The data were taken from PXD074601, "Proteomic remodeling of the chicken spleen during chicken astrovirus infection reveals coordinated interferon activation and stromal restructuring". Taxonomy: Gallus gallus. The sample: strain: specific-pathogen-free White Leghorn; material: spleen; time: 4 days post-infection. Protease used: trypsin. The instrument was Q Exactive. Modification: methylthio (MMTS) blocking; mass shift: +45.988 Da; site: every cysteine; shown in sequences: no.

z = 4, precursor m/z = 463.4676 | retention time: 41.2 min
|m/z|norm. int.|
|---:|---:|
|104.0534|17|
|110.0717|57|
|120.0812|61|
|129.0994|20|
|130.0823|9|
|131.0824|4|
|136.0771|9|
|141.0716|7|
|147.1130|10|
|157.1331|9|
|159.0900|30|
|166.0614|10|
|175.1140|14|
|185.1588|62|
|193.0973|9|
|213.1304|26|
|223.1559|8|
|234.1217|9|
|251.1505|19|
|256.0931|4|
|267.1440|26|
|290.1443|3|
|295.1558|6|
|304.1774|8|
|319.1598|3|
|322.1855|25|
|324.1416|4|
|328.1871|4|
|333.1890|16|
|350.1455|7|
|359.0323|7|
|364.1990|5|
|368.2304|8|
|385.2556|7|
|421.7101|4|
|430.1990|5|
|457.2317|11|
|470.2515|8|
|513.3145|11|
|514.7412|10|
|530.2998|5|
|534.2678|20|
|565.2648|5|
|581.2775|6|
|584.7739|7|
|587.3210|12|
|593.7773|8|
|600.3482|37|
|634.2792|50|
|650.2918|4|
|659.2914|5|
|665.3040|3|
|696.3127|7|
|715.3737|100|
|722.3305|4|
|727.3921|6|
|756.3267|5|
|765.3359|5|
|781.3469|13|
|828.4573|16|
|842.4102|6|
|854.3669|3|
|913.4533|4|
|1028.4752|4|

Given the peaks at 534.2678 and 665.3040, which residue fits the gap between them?
A gap of 131.0362 fits methionine (M), residue mass 131.0405.

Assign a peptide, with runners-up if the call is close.
ALHPDMGTDADKEHWK (0.99)

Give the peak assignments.
110.07 [immonium H]; 159.09 [immonium W]; 322.19 [b3]; 534.27 [b5]; 104.05 [immonium M]; 333.19 [y2]; 457.23 [y7++]; 147.11 [y1]; 514.74 [y8++]; 157.13 [a2]; 304.18 [b3-H2O]; 593.78 [y10++]; 470.25 [y3]; 350.15 [internal HPD]; 584.77 [y10-H2O++]; 581.28 [y4-H2O]; 727.39 [y5]; 842.41 [y6]; 756.33 [y13-H2O++]; 659.29 [y11++]; 364.20 [y5++]; 765.34 [y13++]; 565.26 [y9++]; 421.71 [y6++]; 913.45 [y7]; 650.29 [y11-H2O++]; 722.33 [b7]; 1028.48 [y8]; 665.30 [b6]
Looks chimeric with: VLDSGAPIR (2+), giving 328.19 [b3]; 385.26 [y3]; 513.31 [y5]; 600.35 [y6]; 715.37 [y7]; 828.46 [y8]